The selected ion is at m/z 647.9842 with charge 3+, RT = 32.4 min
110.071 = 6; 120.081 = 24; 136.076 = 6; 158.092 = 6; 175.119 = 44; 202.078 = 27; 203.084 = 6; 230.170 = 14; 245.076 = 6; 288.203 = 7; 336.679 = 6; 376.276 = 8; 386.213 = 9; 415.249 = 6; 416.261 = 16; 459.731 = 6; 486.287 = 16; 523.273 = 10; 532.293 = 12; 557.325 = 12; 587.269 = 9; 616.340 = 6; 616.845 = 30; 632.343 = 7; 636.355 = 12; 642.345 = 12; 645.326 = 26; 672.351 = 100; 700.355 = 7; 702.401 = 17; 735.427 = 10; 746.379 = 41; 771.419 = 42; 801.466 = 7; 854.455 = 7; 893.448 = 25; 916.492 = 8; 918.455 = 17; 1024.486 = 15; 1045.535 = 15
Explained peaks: [(175.119, "y1 +R"), (288.203, "y2 +L"), (416.261, "y3 +Q"), (645.326, "y6 +GGD"), (746.379, "y7 +T"), (893.448, "y8 +F"), (1024.486, "y9 +M"), (415.249, "b2 +(+229.16)-AN"), (486.287, "b3 +A"), (557.325, "b4 +A"), (672.351, "b5 +D"), (771.419, "b6 +V"), (918.455, "b7 +M(+15.99)"), (158.092, "y1-17"), (854.455, "b7-64"), (120.081, "F immonium"), (230.170, "intact tag")]
Peptide call: (+229.16)-ANAADVM(+15.99)MFTGGDQLR [confident]
Mods: a TMT 6/10/11-plex tag on the N-terminus and oxidation on M7 | Molecular formula: C78[13C]4H133N22[15N]O27S2 | Calculated monoisotopic mass: 1940.9287 Da | Matched intensity: 63% | Backbone bonds with an ion: 12 of 15 | Observed mass: 1940.931 Da | Order taken from the database: A1-N2, G11-D13

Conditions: The sample originates from Chryseobacterium sp. P567. Experimental condition: strain: WX1; material: cells; time: 24 h; medium: doxycycline degradation medium. Cleaved with trypsin. Precursors were fragmented using HCD; instrument: Orbitrap Exploris 480.